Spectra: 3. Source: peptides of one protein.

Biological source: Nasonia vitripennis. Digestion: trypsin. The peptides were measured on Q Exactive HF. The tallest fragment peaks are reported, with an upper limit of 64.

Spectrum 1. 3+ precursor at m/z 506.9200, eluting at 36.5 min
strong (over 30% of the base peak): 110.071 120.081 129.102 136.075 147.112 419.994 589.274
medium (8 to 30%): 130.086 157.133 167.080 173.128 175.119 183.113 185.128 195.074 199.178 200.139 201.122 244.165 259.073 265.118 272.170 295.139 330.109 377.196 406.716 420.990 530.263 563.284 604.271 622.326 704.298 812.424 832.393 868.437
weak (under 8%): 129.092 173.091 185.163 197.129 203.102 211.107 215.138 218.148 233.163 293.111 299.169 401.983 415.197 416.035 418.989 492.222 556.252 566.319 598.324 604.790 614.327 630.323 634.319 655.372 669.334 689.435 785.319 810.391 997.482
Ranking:
#1 QM(ox)AINIKDPDAMR (prob. 0.99)
Explained peaks:
m/z 175.119: y1+
m/z 377.196: y3+
m/z 492.222: y4+
m/z 589.274: y5+
m/z 295.139: y5++
m/z 704.298: y6+
m/z 832.393: y7+
m/z 530.263: y9++
m/z 622.326: y11++
m/z 259.073: b2-NH3+
m/z 330.109: b3-NH3+
m/z 556.252: b5-H2O+
m/z 669.334: b6-H2O+
m/z 299.169: internal AIN

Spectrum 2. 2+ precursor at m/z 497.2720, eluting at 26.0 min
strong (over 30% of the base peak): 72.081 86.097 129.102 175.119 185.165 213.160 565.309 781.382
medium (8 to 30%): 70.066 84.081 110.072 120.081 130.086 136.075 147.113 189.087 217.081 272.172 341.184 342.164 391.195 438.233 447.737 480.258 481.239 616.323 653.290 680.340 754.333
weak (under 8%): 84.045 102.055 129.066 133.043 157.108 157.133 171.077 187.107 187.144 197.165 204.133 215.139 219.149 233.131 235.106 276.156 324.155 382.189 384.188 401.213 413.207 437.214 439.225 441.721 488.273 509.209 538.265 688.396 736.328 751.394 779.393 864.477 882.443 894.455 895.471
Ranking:
#1 VLTDFRDK (prob. 0.99)
Explained peaks:
m/z 147.113: y1+
m/z 565.309: y4+
m/z 680.340: y5+
m/z 781.382: y6+
m/z 391.195: y6++
m/z 447.737: y7++
m/z 213.160: b2+
m/z 129.102: y1-H2O+
m/z 130.086: y1-NH3+
m/z 401.213: y3-NH3+
m/z 382.189: y6-H2O++
m/z 439.225: y7-NH3++
m/z 185.165: a2+
m/z 187.144: internal LT-CO
m/z 189.087: internal TD-CO
m/z 215.139: internal LT
m/z 217.081: internal TD
m/z 72.081: Imm-V
m/z 84.081: Imm-K-NH3
m/z 86.097: Imm-L/I
m/z 120.081: Imm-F

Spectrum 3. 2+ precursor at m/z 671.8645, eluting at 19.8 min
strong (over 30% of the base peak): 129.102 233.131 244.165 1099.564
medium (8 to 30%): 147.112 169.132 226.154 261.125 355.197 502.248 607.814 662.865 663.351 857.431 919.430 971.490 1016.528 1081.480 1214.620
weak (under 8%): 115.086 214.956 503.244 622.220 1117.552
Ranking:
#1 KPTSESVQIEPK (prob. 0.99)
Explained peaks:
m/z 147.112: y1+
m/z 244.165: y2+
m/z 1016.528: y9+
m/z 1214.620: y11+
m/z 607.814: y11++
m/z 226.154: b2+
m/z 857.431: b8+
m/z 1099.564: b10+
m/z 129.102: y1-H2O+
m/z 355.197: y3-H2O+
m/z 663.351: prec-NH3++

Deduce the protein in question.
CH-like domain-containing protein (100123853, A0A7M7G9Z5).

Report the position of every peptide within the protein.
VLTDFRDK (124-131), QMAINIKDPDAMR (132-144), KPTSESVQIEPK (204-215).

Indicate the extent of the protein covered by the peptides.
33 of 312 amino acid residues (11%).